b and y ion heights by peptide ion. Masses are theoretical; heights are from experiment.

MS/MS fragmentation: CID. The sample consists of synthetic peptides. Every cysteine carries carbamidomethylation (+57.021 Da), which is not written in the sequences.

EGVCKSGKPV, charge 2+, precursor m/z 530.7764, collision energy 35
BEGIN PEAKS
187.071|4 <b2>
215.139|100 <y2>
286.140|3 <b3>
388.210|8 <y7++>
400.255|16 <y4>
437.744|14 <y8++>
446.170|5 <b4>
466.255|44 <y9++>
472.237|25 <b9++>
487.287|32 <y5>
574.265|3 <b5>
615.382|19 <y6>
661.297|5 <b6>
718.319|2 <b7>
775.413|28 <y7>
846.414|82 <b8>
931.503|2 <y9>
END PEAKS

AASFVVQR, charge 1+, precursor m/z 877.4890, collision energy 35
BEGIN PEAKS
303.178|16 <y2>
377.182|48 <b4>
402.246|38 <y3>
476.250|86 <b5>
501.314|21 <y4>
575.319|46 <b6>
648.383|54 <y5>
703.377|14 <b7>
735.415|100 <y6>
806.452|36 <y7>
END PEAKS

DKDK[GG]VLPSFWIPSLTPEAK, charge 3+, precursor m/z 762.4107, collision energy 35
BEGIN PEAKS
421.735|22 <y8++>
444.245|5 <y4>
478.277|3 <y9++>
545.293|5 <y5>
572.803|6 <b9++>
601.294|1 <b4>
644.850|1 <y11++>
658.377|3 <y6>
665.843|31 <b10++>
688.366|4 <y12++>
700.362|7 <b5>
722.385|99 <b11++>
736.893|13 <y13++>
745.409|10 <y7>
793.435|3 <y14++>
813.446|14 <b6>
814.428|7 <b13++>
842.462|100 <y8>
870.970|7 <b14++>
910.499|1 <b7>
921.493|12 <b15++>
955.546|6 <y9>
964.038|1 <y16++>
997.531|2 <b8>
1021.552|2 <y17++>
1034.541|1 <b17++>
1141.625|3 <y10>
1144.600|3 <b9>
1330.679|2 <b10>
1443.763|6 <b11>
END PEAKS

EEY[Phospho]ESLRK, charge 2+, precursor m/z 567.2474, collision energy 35
BEGIN PEAKS
259.092|7 <b2>
303.214|31 <y2>
316.690|1 <y5++>
416.298|20 <y3>
438.205|100 <y6++>
494.195|21 <b7++>
502.122|45 <b3>
503.330|86 <y4>
631.165|7 <b4>
632.373|51 <y5>
718.197|4 <b5>
875.402|50 <y6>
987.382|44 <b7>
1004.445|2 <y7>
END PEAKS

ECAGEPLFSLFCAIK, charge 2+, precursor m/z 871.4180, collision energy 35
BEGIN PEAKS
290.081|2 <b2>
331.234|1 <y3>
361.118|1 <b3>
418.139|1 <b4>
491.265|4 <y4>
547.182|14 <b5>
598.331|9 <y10++>
638.333|8 <y5>
726.881|3 <y13++>
751.417|5 <y6>
757.319|4 <b7>
806.897|3 <y14++>
838.449|37 <y7>
904.387|5 <b8>
985.518|14 <y8>
991.419|2 <b9>
1098.602|2 <y9>
1104.503|3 <b10>
1195.654|100 <y10>
1251.571|2 <b11>
1324.697|3 <y11>
1381.718|7 <y12>
1452.755|6 <y13>
1482.639|1 <b13>
1595.723|3 <b14>
END PEAKS

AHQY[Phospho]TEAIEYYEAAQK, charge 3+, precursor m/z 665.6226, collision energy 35
BEGIN PEAKS
275.171|10 <y2>
337.162|1 <b3>
341.123|3 <b5++>
346.208|22 <y3>
355.179|6 <y6++>
405.645|7 <b6++>
417.246|32 <y4>
436.711|18 <y7++>
441.163|25 <b7++>
497.705|51 <b8++>
501.232|21 <y8++>
546.288|38 <y5>
557.774|16 <y9++>
562.226|77 <b9++>
580.192|18 <b4>
593.293|17 <y10++>
643.758|98 <b10++>
657.814|48 <y11++>
681.239|5 <b5>
708.338|3 <y12++>
709.352|62 <y6>
725.290|38 <b11++>
789.811|49 <b12++>
810.282|12 <b6>
825.330|54 <b13++>
829.853|2 <y13++>
860.848|32 <b14++>
872.415|65 <y7>
881.319|52 <b7>
893.882|4 <y14++>
924.877|100 <b15++>
994.403|27 <b8>
1001.457|33 <y8>
1114.542|2 <y9>
1123.446|34 <b9>
1185.579|5 <y10>
1286.509|5 <b10>
END PEAKS

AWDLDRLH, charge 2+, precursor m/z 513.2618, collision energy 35
BEGIN PEAKS
156.077|17 <y1>
258.124|27 <b2>
269.161|3 <y2>
270.648|2 <y4++>
327.190|3 <y5++>
373.151|23 <b3>
384.704|18 <y6++>
425.262|20 <y3>
435.727|3 <b7++>
477.743|16 <y7++>
486.235|6 <b4>
540.289|24 <y4>
601.262|6 <b5>
653.373|37 <y5>
757.363|7 <b6>
768.400|100 <y6>
870.447|47 <b7>
954.479|2 <y7>
END PEAKS

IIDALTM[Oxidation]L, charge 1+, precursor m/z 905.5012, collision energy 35
BEGIN PEAKS
279.137|3 <y2>
342.202|3 <b3>
380.185|30 <y3>
413.239|20 <b4>
493.269|13 <y4>
526.324|20 <b5>
564.306|14 <y5>
627.371|31 <b6>
679.333|22 <y6>
774.407|100 <b7>
792.417|6 <y7>
END PEAKS

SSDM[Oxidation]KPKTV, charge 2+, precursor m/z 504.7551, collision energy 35
BEGIN PEAKS
175.071|8 <b2>
219.134|26 <y2>
290.098|15 <b3>
360.210|36 <y6++>
395.692|18 <b7++>
417.723|49 <y7++>
437.134|46 <b4>
444.282|38 <y4>
446.216|100 <b8++>
461.239|26 <y8++>
565.229|13 <b5>
572.377|15 <y5>
719.412|26 <y6>
790.376|59 <b7>
834.439|15 <y7>
END PEAKS

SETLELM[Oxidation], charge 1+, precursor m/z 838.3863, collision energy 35
BEGIN PEAKS
279.137|22 <y2>
318.130|3 <b3>
408.180|14 <y3>
431.214|7 <b4>
521.264|16 <y4>
560.256|48 <b5>
622.312|38 <y5>
673.340|100 <b6>
751.354|1 <y6>
END PEAKS

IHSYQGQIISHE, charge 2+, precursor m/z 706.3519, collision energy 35
BEGIN PEAKS
251.150|32 <b2>
285.119|9 <y2>
338.182|8 <b3>
372.151|19 <y3>
456.233|3 <y8++>
485.235|10 <y4>
501.246|6 <b4>
520.780|2 <b9++>
564.296|4 <b10++>
581.280|2 <y10++>
598.320|13 <y5>
629.304|20 <b5>
632.825|53 <b11++>
649.810|55 <y11++>
686.326|8 <b6>
726.378|2 <y6>
783.400|37 <y7>
814.384|8 <b7>
911.458|8 <y8>
927.468|24 <b8>
1040.552|33 <b9>
1074.521|29 <y9>
1127.584|14 <b10>
1161.553|100 <y10>
END PEAKS

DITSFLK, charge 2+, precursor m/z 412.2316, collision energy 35
BEGIN PEAKS
147.113|1 <y1>
229.118|33 <b2>
330.166|3 <b3>
494.297|6 <y4>
595.345|100 <y5>
677.350|2 <b6>
END PEAKS